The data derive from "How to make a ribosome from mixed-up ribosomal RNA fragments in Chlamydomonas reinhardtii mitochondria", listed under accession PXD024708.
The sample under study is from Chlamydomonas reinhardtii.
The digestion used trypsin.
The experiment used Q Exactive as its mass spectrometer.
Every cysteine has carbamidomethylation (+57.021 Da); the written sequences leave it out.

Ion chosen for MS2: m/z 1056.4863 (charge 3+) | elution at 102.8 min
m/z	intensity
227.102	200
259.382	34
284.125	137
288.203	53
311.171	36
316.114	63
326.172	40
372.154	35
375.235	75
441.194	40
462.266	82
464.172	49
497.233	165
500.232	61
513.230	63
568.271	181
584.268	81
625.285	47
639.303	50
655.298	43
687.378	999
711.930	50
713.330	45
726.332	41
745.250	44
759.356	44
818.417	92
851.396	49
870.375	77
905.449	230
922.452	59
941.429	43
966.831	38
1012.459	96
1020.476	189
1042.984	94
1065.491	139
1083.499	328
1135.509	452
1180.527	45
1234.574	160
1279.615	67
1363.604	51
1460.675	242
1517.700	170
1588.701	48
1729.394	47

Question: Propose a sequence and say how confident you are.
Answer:
#1 ALGEEPEGSAAAPVGGGEAGPEVDDSMPQSSLR (99%)

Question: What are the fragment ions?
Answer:
288.203: y2
375.235: y3
462.266: y4
687.378: y6
818.417: y7
905.449: y8
1020.476: y9
1135.509: y10
1234.574: y11
1363.604: y12
1460.675: y13
1517.700: y14
759.356: y14(2+)
1588.701: y15
1042.984: y21(2+)
500.232: b5
726.332: b7
870.375: b9
941.429: b10
1012.459: b11
1083.499: b12
1180.527: b13
1279.615: b14
1065.491: b12-H2O
227.102: int(EP)
284.125: int(PEG)
311.171: int(AAAP)
316.114: int(GEE)
326.172: int(PEV)
497.233: int(PVGGGE)
513.230: int(PEGSAA)

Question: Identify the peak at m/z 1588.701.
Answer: The peak at m/z 1588.701 comes from y15, that is, the last 15 residues (AGPEVDDSMPQSSLR), charge 1+.

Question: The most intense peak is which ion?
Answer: Ion y6 is the peak at m/z 687.378: the last 6 residues (PQSSLR), charge 1+.

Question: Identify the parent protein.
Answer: Uncharacterized protein (CHLRE_14g615450v5, A0A2K3CXJ4), residues 410 to 442.

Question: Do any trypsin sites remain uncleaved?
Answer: Count: 0.